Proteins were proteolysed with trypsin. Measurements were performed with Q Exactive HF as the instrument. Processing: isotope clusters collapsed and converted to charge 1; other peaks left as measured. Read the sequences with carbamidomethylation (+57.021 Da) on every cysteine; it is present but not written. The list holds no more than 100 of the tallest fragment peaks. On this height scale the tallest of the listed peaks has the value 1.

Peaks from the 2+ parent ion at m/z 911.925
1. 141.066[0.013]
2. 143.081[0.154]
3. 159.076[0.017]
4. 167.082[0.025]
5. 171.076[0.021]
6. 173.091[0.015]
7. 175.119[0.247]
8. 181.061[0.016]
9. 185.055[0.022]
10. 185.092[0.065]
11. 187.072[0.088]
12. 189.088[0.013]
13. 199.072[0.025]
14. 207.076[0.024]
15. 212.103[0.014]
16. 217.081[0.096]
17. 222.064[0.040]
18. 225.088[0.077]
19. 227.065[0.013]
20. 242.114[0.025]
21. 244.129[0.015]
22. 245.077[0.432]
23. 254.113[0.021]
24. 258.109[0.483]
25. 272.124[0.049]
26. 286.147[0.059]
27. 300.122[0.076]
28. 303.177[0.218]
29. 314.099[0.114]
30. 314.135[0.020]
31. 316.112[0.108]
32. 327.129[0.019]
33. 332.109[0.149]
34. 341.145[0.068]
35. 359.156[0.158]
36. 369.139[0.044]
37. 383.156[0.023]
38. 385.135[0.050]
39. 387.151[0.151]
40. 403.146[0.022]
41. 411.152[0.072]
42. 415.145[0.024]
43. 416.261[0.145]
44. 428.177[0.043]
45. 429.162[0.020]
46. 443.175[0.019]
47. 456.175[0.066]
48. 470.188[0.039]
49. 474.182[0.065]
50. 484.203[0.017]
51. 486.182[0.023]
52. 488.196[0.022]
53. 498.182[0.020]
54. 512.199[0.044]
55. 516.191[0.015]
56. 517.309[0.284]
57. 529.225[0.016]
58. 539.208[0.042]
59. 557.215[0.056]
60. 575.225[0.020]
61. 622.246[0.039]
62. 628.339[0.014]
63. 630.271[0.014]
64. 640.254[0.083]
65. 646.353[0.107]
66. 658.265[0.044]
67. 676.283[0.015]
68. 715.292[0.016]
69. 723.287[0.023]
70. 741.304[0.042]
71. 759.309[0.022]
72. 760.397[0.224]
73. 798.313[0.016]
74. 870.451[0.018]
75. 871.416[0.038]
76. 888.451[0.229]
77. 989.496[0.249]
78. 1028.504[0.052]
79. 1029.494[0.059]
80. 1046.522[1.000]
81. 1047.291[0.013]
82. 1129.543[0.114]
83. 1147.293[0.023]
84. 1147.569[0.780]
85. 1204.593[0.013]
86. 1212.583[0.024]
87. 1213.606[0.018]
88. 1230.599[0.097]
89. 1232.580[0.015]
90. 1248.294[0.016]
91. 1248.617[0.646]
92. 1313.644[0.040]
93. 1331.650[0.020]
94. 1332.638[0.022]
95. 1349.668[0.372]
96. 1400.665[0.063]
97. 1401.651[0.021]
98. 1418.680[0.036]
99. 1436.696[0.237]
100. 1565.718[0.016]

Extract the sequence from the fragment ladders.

Precursor m/z 911.925, charge 2+, neutral mass 1821.835 Da.

Reading from the C-terminal end, the y series starts at water plus a proton (19.018):
y1 175.119: +156.101 = R
y2 303.177: +128.058 = Q
y3 416.261: +113.084 = L/I
y4 517.309: +101.048 = T
y5 646.353: +129.044 = E
y6 760.397: +114.044 = N
y7 888.451: +128.054 = Q
y8 989.496: +101.045 = T
y9 1046.522: +57.026 = G
y10 1147.569: +101.047 = T
y11 1248.617: +101.048 = T
y12 1349.668: +101.051 = T
y13 1436.696: +87.028 = S
From the final y ion to the whole peptide (MH+): 386.15 = an unresolved gap

b ladder (N-terminus first), start = proton (1.007):
b2 143.081: +142.074 = a gap consistent with A + A
b3 258.109: +115.028 = D
b4 387.151: +129.042 = E
b5 474.182: +87.031 = S
b6 575.225: +101.043 = T
b7 676.283: +101.058 = T

Sequence with mass gaps: {142.074}DESTTTGTQNETLQR. L = Leu or Ile.

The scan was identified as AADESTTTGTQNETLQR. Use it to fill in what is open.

AA accounts for the 142.074 gap (calc. 142.074).
Total: 1821.834 Da calculated, 1821.835 Da from the precursor.

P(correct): 0.99
Peak labels: 1046.522 -> y9, 1147.569 -> y10, 1248.617 -> y11, 258.109 -> b3, 245.077 -> internal DE, 1349.668 -> y12, 517.309 -> y4, 989.496 -> y8, 175.119 -> y1, 1436.696 -> y13, 888.451 -> y7, 760.397 -> y6, 303.177 -> y2, 359.156 -> a4, 143.081 -> b2, 387.151 -> b4, 332.109 -> internal DES, 416.261 -> y3, 314.099 -> internal DES-H2O, 316.112 -> internal ADE, 646.353 -> y5, 1230.599 -> y11-H2O, 217.081 -> internal ES, 187.072 -> internal AD, 456.175 -> b5-H2O, 474.182 -> b5, 286.147 -> y2-NH3, 1029.494 -> y9-NH3, 557.215 -> b6-H2O, 1028.504 -> y9-H2O, 658.265 -> b7-H2O, 369.139 -> b4-H2O, 1418.680 -> y13-H2O, 199.072 -> internal ES-H2O, 1332.638 -> y12-NH3, 403.146 -> internal ADES, 759.309 -> b8-H2O, 171.076 -> internal ST-H2O, 575.225 -> b6, 1331.650 -> y12-H2O, 870.451 -> y7-H2O, 159.076 -> internal TG, 676.283 -> b7, 628.339 -> y5-H2O, 227.065 -> internal DE-H2O, 141.066 -> internal TG-H2O, 189.088 -> internal ST